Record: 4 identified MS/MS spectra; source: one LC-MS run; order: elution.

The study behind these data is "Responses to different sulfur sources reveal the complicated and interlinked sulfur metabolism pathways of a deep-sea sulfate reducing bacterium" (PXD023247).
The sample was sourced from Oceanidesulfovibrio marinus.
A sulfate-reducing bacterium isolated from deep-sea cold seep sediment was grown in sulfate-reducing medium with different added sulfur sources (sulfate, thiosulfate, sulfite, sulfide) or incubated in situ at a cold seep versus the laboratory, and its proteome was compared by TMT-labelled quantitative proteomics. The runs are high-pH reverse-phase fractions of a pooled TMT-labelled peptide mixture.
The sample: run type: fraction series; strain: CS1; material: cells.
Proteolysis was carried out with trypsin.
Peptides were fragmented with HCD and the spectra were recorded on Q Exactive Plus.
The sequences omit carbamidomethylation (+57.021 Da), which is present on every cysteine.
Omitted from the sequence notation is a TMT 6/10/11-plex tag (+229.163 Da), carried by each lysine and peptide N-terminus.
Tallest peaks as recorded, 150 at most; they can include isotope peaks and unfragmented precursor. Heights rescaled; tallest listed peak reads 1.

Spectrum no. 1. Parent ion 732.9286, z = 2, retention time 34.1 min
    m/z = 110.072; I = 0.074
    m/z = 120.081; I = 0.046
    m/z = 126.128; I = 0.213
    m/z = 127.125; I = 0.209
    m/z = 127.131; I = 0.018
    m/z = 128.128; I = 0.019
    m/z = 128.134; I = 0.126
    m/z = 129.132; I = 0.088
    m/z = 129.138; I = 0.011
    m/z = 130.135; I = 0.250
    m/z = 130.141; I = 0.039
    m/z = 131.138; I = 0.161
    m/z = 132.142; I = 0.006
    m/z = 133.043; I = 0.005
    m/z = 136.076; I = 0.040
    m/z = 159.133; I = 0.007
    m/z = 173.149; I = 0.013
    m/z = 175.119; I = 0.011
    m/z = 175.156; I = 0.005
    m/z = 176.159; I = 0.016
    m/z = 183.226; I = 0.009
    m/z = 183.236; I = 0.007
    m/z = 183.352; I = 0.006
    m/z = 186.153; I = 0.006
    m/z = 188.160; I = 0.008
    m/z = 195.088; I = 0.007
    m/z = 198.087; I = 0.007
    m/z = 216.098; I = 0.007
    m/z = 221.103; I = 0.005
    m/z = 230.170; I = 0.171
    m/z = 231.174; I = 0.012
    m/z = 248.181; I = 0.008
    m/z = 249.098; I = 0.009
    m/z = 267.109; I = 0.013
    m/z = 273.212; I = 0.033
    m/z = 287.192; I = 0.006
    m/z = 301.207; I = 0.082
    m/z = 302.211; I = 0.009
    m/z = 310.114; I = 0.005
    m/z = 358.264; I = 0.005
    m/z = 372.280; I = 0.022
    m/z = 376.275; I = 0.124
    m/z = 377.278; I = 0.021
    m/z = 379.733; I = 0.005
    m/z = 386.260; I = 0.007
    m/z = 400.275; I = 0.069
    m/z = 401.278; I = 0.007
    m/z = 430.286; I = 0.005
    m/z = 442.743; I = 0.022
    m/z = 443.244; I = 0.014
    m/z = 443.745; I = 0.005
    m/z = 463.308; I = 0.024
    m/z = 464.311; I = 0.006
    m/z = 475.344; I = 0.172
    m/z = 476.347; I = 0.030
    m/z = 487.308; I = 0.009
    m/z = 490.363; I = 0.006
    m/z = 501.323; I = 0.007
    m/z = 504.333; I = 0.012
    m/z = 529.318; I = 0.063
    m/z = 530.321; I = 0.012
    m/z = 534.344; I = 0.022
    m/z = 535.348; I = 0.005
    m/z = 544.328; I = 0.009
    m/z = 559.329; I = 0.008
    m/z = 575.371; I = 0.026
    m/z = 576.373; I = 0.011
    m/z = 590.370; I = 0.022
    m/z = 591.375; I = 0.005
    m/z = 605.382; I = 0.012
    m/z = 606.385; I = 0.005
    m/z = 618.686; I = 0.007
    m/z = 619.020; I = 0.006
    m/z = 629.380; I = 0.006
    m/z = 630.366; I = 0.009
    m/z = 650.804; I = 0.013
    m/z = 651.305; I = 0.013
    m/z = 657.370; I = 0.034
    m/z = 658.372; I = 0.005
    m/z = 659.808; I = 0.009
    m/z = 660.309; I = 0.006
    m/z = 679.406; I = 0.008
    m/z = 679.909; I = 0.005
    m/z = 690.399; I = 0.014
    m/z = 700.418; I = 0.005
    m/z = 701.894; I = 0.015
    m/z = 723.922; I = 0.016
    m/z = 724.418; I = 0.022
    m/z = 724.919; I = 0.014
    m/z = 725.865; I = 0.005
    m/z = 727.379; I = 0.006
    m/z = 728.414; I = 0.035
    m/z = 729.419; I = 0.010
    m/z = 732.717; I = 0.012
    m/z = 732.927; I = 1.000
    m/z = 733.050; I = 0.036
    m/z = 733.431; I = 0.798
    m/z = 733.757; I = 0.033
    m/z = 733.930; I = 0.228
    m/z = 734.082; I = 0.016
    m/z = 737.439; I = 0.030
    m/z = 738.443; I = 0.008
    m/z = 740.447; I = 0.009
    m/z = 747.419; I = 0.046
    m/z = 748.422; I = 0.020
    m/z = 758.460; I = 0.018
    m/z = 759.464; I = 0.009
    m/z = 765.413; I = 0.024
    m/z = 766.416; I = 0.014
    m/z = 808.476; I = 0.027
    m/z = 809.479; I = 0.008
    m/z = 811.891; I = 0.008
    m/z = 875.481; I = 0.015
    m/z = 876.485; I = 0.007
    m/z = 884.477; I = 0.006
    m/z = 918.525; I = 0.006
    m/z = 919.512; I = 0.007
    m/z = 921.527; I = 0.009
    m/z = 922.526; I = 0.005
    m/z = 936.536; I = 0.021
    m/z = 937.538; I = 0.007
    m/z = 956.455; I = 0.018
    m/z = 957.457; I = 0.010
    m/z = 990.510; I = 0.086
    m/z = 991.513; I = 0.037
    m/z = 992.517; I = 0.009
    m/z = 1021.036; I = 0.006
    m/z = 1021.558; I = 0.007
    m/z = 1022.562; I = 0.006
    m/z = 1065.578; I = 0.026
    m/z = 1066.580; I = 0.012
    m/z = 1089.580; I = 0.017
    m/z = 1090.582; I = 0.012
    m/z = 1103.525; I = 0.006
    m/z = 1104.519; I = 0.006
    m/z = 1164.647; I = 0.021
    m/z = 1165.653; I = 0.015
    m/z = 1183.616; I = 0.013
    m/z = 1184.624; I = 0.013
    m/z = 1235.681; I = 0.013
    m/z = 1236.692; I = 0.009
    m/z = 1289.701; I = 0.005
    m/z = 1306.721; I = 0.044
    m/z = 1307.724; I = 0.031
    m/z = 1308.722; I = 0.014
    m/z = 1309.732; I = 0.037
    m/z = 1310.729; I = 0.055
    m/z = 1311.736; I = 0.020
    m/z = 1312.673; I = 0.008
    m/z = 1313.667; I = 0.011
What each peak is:
ion	m/z
y1	376.275
y2	475.344
y3	590.370
y4	737.439
y5	808.476
y6	936.536
y7	1065.578
y8	1164.647
b1	301.207
b2	400.275
b3	529.318
b4	657.370
b5	728.414
b6	875.481
b7	990.510
b8	1089.580
y1-H2O	358.264
y6-H2O	918.525
y6-NH3	919.512
a1	273.212
a2	372.280
a3	501.323
a4	629.380
a5	700.418
prec-H2O++	723.922
prec-NH3++	724.418
prec++	732.927
imm(F)	120.081
cleaved tag	230.170
reporter ion	126.128
reporter ion	127.125
reporter ion	127.131
reporter ion	128.128
reporter ion	128.134
reporter ion	129.132
reporter ion	129.138
reporter ion	130.135
reporter ion	130.141
reporter ion	131.138
reporter ion isotope	132.142
cleaved tag isotope	231.174
b1 isotope	302.211
y1 isotope	377.278
b2 isotope	401.278
y2 isotope	476.347
b3 isotope	530.321
y3 isotope	591.375
b4 isotope	658.372
prec-NH3++ isotope	724.919
b5 isotope	729.419
prec++ isotope	733.431
prec++ 2nd isotope	733.930
y4 isotope	738.443
y5 isotope	809.479
b6 isotope	876.485
y6 isotope	937.538
b7 isotope	991.513
b7 2nd isotope	992.517
y7 isotope	1066.580
b8 isotope	1090.582
y8 isotope	1165.653
Best hit: AVEQAFDVK
Match probability: 0.99
Calculated monoisotopic mass: 1463.8390 Da
Further peaks fit a co-eluting peptide: GVTGLTYFDEHGDAQK (3+, m/z 732.72): b2 386.260, b3 487.308, y2 504.333, b4 544.328, y3 575.371, y4 690.399, y5 747.419, b6 758.460, y6 884.477, b7 921.527, b9 1183.616

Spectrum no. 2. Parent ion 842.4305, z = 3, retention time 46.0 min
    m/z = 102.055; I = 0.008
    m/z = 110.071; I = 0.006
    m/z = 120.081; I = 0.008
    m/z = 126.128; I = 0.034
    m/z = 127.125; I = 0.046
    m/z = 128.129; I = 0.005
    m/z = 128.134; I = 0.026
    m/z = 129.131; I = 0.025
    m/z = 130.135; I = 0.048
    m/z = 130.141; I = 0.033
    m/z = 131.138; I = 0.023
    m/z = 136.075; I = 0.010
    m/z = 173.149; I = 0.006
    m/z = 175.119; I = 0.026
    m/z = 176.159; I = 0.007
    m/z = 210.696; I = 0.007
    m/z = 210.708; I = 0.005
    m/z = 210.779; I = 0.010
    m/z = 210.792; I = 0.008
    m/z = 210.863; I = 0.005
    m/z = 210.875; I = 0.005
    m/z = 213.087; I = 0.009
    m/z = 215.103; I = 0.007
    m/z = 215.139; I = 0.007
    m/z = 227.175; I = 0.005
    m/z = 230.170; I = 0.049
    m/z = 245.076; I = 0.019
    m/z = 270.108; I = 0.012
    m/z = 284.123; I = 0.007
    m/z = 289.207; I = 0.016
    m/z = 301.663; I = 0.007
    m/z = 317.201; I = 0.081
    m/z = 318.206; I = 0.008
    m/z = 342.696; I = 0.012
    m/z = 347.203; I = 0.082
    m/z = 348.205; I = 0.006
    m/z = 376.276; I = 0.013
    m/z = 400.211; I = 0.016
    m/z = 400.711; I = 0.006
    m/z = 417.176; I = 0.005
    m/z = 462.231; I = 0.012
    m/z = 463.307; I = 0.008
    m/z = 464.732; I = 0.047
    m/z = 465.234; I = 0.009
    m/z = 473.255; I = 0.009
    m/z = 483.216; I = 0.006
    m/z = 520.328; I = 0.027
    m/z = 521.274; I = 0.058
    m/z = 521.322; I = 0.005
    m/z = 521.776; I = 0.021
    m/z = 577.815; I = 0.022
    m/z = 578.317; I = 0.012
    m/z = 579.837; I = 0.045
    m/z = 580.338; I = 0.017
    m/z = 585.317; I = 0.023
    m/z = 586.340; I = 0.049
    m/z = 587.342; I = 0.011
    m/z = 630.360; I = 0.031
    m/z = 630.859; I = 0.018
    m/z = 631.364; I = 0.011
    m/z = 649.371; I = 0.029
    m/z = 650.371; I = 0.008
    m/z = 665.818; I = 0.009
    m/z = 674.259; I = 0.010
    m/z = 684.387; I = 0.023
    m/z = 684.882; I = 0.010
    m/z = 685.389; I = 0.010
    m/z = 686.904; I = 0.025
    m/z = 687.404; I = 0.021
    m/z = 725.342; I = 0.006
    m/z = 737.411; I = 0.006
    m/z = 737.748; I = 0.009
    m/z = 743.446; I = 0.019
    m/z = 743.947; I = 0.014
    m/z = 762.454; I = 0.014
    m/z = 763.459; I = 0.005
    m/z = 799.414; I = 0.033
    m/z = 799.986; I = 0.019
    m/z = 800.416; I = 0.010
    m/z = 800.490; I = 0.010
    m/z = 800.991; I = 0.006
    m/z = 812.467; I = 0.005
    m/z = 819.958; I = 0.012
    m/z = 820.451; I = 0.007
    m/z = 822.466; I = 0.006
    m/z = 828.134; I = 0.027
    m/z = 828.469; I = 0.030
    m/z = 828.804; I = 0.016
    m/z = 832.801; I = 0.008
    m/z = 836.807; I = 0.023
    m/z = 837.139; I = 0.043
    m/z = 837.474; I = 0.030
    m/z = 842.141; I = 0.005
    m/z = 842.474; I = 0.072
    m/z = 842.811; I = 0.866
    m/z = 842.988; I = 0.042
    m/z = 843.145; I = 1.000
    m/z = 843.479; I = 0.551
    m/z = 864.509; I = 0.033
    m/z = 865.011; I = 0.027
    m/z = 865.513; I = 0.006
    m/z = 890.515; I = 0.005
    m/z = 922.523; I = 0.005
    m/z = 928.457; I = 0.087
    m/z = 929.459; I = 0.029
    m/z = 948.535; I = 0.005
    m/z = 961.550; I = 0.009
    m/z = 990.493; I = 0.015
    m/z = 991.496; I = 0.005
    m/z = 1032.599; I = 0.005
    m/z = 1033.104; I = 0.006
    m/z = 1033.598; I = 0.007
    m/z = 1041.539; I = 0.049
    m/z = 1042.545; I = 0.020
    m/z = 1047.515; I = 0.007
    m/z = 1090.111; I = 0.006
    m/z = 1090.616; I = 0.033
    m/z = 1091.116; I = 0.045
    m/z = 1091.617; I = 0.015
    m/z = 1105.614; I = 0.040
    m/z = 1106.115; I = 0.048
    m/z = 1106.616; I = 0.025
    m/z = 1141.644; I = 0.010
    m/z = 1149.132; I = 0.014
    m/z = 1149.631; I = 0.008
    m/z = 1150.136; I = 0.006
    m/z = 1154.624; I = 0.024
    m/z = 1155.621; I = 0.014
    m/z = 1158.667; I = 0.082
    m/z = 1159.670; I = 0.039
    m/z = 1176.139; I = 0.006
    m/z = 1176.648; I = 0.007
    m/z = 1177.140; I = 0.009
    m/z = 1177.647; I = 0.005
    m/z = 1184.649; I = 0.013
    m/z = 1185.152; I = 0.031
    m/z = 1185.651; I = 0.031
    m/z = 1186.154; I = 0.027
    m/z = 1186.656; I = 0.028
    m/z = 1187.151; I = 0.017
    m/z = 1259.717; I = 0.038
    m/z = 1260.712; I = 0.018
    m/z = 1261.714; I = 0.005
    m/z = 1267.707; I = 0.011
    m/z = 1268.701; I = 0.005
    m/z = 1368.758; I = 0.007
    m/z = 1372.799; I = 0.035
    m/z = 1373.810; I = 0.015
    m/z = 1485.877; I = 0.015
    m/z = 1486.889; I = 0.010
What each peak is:
ion	m/z
y1	376.276
y2	463.307
y3	520.328
y4	649.371
y5	762.454
y6	890.515
y7	961.550
b2	473.255
b3	586.340
b6	990.493
b7	1047.515
y4-H2O	631.364
imm(E)	102.055
imm(F)	120.081
imm(Y)	136.075
cleaved tag	230.170
reporter ion	126.128
reporter ion	127.125
reporter ion	128.129
reporter ion	128.134
reporter ion	129.131
reporter ion	130.135
reporter ion	130.141
reporter ion	131.138
b3 isotope	587.342
y4 isotope	650.371
y5 isotope	763.459
b6 isotope	991.496
Best hit: QDIPCFGPDAYAAQLEGSK
Match probability: 0.90
Calculated monoisotopic mass: 2524.2674 Da
Further peaks fit a co-eluting peptide: SPGNVDEIILTPIKEDATR (3+, m/z 842.81): y1 175.119, y3 347.203, y4 462.231, b4 585.317, b5 684.387, b6 799.414, b7 928.457, y6 948.535, b8 1041.539, b9 1154.624, y8 1158.667, y9 1259.717, b10 1267.707, b11 1368.758, y10 1372.799, y11 1485.877

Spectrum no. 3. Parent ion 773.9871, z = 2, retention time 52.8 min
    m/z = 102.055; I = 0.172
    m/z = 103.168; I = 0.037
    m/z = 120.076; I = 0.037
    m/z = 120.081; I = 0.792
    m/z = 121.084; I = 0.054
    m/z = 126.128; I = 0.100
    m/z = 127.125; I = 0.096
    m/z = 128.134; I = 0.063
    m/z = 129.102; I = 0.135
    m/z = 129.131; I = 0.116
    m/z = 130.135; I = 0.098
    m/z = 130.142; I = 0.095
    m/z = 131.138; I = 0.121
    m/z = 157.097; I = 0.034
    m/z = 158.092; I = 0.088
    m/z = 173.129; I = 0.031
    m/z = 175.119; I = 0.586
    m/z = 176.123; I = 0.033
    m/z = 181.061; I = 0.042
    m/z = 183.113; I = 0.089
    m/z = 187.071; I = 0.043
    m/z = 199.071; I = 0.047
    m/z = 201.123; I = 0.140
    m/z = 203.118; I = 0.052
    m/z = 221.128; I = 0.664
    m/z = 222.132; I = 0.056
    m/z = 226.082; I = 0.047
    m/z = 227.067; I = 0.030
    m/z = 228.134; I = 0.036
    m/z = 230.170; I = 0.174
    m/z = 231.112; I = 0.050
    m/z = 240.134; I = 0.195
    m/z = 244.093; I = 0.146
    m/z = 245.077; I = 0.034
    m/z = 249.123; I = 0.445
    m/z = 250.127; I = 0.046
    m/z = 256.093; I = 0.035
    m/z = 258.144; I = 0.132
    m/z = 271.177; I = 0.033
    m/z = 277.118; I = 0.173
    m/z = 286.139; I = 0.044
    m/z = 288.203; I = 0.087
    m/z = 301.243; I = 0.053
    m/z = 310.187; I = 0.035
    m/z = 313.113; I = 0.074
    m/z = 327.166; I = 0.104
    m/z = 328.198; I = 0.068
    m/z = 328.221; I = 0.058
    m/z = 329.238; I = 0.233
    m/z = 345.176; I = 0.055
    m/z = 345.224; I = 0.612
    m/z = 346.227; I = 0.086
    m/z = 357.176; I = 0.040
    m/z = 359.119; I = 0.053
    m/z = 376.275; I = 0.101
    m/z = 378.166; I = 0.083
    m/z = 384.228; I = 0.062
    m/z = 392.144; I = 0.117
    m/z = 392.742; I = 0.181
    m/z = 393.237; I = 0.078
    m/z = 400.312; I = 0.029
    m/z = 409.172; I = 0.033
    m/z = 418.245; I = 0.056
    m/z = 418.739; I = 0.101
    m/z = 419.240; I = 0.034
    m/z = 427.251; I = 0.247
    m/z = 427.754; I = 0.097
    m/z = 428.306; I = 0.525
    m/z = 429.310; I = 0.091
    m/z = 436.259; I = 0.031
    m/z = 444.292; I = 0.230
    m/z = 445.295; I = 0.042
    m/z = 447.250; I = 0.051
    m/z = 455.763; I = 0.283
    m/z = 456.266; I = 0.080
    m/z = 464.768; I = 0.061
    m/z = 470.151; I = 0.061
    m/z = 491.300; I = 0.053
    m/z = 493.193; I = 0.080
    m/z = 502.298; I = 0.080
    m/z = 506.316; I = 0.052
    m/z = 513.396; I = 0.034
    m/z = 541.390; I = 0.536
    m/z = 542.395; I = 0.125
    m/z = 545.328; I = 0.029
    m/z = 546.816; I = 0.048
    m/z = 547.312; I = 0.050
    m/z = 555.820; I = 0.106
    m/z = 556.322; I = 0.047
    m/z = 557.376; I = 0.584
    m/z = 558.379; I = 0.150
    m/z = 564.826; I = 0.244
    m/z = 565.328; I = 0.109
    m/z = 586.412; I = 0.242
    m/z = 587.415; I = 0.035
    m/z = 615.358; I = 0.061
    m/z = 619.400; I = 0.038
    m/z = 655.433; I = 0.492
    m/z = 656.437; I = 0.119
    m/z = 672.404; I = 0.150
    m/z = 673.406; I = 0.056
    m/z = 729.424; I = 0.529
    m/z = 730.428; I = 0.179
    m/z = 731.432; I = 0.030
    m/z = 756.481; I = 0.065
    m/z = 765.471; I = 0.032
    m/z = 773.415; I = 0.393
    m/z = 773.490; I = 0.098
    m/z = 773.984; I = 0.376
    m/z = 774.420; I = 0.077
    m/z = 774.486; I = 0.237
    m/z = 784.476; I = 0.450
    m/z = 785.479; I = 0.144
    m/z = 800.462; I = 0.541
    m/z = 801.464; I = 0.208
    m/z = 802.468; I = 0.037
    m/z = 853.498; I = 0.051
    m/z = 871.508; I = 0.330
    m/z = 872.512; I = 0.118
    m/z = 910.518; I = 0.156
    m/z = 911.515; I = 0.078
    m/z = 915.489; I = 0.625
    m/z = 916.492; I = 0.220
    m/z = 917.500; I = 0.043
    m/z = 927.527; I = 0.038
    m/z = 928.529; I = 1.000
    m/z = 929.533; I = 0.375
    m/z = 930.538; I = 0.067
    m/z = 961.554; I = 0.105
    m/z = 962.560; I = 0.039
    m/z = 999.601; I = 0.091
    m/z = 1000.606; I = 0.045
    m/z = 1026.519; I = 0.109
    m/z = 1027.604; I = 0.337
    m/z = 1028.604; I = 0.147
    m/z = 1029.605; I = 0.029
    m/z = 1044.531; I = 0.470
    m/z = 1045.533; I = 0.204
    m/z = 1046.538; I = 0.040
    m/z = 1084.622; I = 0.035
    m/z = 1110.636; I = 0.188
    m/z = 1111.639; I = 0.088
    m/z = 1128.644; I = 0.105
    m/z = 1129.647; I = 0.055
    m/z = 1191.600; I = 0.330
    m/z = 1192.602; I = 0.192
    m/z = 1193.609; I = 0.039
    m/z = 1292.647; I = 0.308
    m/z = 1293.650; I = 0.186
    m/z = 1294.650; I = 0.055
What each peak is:
ion	m/z
y1	376.275
y3	586.412
b1	393.237
b2	506.316
b3	619.400
b6	961.554
prec-NH3++	765.471
prec++	773.984
cleaved tag	230.170
reporter ion	126.128
reporter ion	127.125
reporter ion	128.134
reporter ion	129.131
reporter ion	130.135
reporter ion	130.142
reporter ion	131.138
y3 isotope	587.415
prec++ isotope	774.486
b6 isotope	962.560
Best hit: YILNIDPLK
Match probability: 0.85
Calculated monoisotopic mass: 1545.9536 Da
Further peaks fit a co-eluting peptide: VVINESGVTFEDAGDLVGLR (3+, m/z 773.75): y1 175.119, y2 288.203, y3 345.224, b2 428.306, y4 444.292, b3 541.390, y5 557.376, b4 655.433, y6 672.404, y7 729.424, b5 784.476, y8 800.462, b6 871.508, y9 915.489, b7 928.529, b8 1027.604, y10 1044.531, b9 1128.644, y11 1191.600, y12 1292.647

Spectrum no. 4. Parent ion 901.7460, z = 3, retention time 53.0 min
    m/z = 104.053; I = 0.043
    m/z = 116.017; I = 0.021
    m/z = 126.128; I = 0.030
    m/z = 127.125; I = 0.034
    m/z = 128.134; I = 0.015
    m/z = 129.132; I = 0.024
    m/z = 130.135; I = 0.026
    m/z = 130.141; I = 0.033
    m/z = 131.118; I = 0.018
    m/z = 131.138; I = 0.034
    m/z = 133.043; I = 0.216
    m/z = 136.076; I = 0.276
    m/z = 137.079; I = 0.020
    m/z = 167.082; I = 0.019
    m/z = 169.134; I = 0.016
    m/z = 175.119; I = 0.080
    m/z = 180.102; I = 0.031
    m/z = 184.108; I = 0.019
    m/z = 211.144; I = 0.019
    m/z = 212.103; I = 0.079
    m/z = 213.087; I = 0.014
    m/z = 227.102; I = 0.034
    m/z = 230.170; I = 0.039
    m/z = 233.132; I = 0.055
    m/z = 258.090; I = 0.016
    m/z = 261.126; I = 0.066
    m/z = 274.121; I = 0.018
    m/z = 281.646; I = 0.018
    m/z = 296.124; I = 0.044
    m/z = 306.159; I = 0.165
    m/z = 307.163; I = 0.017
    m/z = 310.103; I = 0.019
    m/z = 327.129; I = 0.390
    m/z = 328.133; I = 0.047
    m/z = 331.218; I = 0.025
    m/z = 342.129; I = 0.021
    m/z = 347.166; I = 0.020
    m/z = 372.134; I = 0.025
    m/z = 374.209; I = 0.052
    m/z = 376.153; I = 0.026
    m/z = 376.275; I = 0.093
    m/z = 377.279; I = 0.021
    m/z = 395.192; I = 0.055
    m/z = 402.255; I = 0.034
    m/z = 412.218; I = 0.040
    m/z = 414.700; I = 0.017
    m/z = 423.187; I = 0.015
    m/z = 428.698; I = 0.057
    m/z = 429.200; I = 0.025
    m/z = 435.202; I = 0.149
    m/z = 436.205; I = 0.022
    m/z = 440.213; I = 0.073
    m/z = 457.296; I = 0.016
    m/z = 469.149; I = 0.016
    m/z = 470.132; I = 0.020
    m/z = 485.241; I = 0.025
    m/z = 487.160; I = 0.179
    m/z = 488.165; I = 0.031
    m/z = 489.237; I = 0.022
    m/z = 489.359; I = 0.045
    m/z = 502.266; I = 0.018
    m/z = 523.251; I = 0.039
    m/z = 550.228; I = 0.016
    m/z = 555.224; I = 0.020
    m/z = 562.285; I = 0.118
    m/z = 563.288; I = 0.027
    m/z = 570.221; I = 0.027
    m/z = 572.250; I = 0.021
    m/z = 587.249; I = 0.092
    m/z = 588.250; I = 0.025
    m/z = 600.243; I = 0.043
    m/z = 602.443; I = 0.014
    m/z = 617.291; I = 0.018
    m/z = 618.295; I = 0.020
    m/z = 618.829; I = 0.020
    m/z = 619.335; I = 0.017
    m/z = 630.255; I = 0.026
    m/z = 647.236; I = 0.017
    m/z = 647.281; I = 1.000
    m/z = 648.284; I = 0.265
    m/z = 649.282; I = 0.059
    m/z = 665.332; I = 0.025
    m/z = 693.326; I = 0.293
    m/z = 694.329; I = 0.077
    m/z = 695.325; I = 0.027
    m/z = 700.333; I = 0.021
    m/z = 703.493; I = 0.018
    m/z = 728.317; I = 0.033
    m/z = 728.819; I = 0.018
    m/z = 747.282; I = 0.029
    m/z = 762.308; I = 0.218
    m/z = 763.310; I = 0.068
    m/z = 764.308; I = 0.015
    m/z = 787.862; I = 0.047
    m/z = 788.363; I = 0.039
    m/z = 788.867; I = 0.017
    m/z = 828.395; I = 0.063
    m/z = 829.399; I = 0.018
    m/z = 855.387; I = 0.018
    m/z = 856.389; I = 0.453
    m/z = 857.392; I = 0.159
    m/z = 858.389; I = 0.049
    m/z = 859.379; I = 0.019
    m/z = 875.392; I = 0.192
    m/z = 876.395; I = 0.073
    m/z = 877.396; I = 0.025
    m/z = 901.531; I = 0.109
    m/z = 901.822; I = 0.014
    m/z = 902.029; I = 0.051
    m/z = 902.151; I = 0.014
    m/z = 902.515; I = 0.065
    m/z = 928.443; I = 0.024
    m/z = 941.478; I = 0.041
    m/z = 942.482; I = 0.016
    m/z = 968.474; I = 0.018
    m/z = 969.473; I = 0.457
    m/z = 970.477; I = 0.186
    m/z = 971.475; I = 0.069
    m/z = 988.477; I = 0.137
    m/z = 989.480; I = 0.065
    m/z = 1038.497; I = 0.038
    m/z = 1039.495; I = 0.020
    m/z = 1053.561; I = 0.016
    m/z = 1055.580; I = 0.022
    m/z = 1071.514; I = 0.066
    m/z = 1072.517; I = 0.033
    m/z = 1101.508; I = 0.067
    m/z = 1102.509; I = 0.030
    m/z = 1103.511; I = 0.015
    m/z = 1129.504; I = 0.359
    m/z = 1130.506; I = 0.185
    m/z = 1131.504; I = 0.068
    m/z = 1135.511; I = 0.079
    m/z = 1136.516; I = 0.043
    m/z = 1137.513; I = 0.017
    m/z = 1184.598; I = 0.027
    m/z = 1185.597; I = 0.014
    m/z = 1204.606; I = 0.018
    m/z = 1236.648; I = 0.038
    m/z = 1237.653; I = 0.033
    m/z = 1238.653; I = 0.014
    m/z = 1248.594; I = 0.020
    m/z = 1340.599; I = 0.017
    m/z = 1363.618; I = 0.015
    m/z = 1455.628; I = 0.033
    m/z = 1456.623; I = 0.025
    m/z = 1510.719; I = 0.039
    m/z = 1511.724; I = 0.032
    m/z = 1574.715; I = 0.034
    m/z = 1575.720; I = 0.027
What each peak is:
ion	m/z
y1	175.119
y2	306.159
y3	435.202
y4	550.228
y5	647.281
y6	762.308
y7	875.392
y8	988.477
y9	1135.511
y10	1248.594
y11	1363.618
y13	1574.715
y13++	787.862
b1	331.218
b2	402.255
b3	562.285
b4	693.326
b5	856.389
b6	969.473
b7	1129.504
b9	1340.599
b10	1455.628
y5-NH3	630.255
y9-CH4SO	1071.514
y10-CH4SO	1184.598
y13-CH4SO	1510.719
a4	665.332
a5	828.395
a6	941.478
a7	1101.508
int. PN-CO	184.108
int. PN	212.103
int. DP	213.087
int. LM[Oxidation]-CO	233.132
int. CP	258.090
int. LM[Oxidation]	261.126
int. IC	274.121
int. PND	327.129
int. PDE	342.129
int. CPN	372.134
int. LM[Oxidation]I	374.209
int. DLM[Oxidation]	376.153
int. PNDL	440.213
int. CPND	487.160
int. DLM[Oxidation]I	489.237
int. PNDLM[Oxidation]	587.249
int. PNDLM[Oxidation]I	700.333
imm(M)	104.053
imm(C(cam))	133.043
imm(Y)	136.076
cleaved tag	230.170
reporter ion	126.128
reporter ion	127.125
reporter ion	128.134
reporter ion	129.132
reporter ion	130.135
reporter ion	130.141
reporter ion	131.138
imm(Y) isotope	137.079
y2 isotope	307.163
int. PND isotope	328.133
y3 isotope	436.205
int. CPND isotope	488.165
b3 isotope	563.288
int. PNDLM[Oxidation] isotope	588.250
y5 isotope	648.284
y5 2nd isotope	649.282
b4 isotope	694.329
y6 isotope	763.310
y6 2nd isotope	764.308
y13++ isotope	788.363
y13++ 2nd isotope	788.867
a5 isotope	829.399
b5 isotope	857.392
b5 2nd isotope	858.389
y7 isotope	876.395
y7 2nd isotope	877.396
a6 isotope	942.482
b6 isotope	970.477
b6 2nd isotope	971.475
y8 isotope	989.480
y9-CH4SO isotope	1072.517
a7 isotope	1102.509
a7 2nd isotope	1103.511
b7 isotope	1130.506
b7 2nd isotope	1131.504
y9 isotope	1136.516
y9 2nd isotope	1137.513
y10-CH4SO isotope	1185.597
b10 isotope	1456.623
y13-CH4SO isotope	1511.724
y13 isotope	1575.720
Best hit: TACMYICPNDLM[Oxidation]ILDPDEMR
Match probability: 0.99
Calculated monoisotopic mass: 2702.2085 Da